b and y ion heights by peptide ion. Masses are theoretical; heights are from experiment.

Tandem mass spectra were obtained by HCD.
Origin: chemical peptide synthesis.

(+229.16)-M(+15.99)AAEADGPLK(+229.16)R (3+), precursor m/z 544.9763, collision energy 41
(175.119, 12) <y1>;
(371.760, 2) <y4^2>;
(400.271, 100) <y5^2>;
(448.243, 2) <b2>;
(457.785, 2) <y6^2>;
(493.303, 5) <y7^2>;
(519.280, 2) <b3>;
(557.825, 1) <y8^2>;
(593.343, 4) <y9^2>;
(628.862, 12) <y10^2>;
(648.322, 2) <b4>;
(799.535, 6) <y5>;
(834.386, 2) <b6>;
(914.562, 1) <y6>;
(985.599, 2) <y7>;
(1114.642, 1) <y8>

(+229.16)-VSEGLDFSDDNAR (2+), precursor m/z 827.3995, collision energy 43
(175.119, 71) <y1>;
(246.156, 15) <y2>;
(329.239, 44) <b1>;
(360.199, 100) <y3>;
(416.271, 23) <b2>;
(475.226, 52) <y4>;
(545.313, 22) <b3>;
(590.253, 5) <y5>;
(602.335, 40) <b4>;
(677.285, 7) <y6>;
(715.419, 11) <b5>;
(824.353, 42) <y7>;
(830.446, 60) <b6>;
(939.380, 5) <y8>;
(977.514, 4) <b7>;
(1109.486, 8) <y10>;
(1179.573, 2) <b9>;
(1294.600, 2) <b10>;
(1325.560, 6) <y12>

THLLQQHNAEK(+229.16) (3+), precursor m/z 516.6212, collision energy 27
(239.114, 59) <b2>;
(352.198, 21) <b3>;
(376.276, 6) <y1>;
(414.232, 9) <y5^2>;
(429.733, 9) <b7^2>;
(465.282, 4) <b4>;
(478.262, 6) <y6^2>;
(486.754, 13) <b8^2>;
(505.318, 10) <y2>;
(522.273, 6) <b9^2>;
(542.291, 10) <y7^2>;
(576.355, 16) <y3>;
(598.833, 41) <y8^2>;
(655.375, 100) <y9^2>;
(690.398, 17) <y4>